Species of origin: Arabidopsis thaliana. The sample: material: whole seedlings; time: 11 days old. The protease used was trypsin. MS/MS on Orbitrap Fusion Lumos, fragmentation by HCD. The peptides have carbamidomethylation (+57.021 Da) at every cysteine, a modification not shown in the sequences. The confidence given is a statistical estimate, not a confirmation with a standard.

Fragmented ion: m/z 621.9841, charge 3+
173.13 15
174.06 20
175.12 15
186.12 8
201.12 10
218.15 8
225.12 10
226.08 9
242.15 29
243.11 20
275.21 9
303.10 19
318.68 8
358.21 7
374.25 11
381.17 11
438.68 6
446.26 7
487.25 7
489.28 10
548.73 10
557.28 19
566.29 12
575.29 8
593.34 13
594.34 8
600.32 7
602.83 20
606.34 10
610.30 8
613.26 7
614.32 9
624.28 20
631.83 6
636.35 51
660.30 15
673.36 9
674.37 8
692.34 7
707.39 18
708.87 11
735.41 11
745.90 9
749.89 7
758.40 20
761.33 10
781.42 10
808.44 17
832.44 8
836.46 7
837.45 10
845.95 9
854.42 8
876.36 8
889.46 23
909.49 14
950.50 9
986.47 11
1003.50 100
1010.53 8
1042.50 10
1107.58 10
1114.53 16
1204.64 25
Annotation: 275.21 -> y2 +KK, 606.34 -> y5 +TTE, 707.39 -> y6 +T, 808.44 -> y7 +T, 909.49 -> y8 +T, 1010.53 -> y9 +T, 1107.58 -> y10 +P, 1204.64 -> y11 +P, 602.83 -> y11^2, 745.90 -> y14^2 +GKT, 781.42 -> y15^2 +A, 845.95 -> y16^2 +E, 174.06 -> b1 +[Acetyl]-M, 303.10 -> b2 +E, 660.30 -> b6, 854.42 -> b8 +PP, 837.45 -> y16-NH3^2, 358.21 -> internal-AGKT
Shortlist:
* [Acetyl]-MEAGKTPPTTTTTTEKK [secure]
Elemental formula: C78H134N20O30S | Precursor error: +0.5 ppm | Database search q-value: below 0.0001 | Protein: Expressed protein (At2g23120, Q8S8R1) | Position in protein: 1-17 | Protein's organism: Arabidopsis thaliana | Precursor neutral mass: 1862.930 Da | Order not shown by the fragments: G4-T6, T13-E15
Probable co-eluting peptide: IQNGGTEVVEAK, 2+, precursor 622.83. Ions: 218.15 -> y2, 242.15 -> b2, 446.26 -> y4, 674.37 -> y6, 832.44 -> y8, 889.46 -> y9, 1003.50 -> y10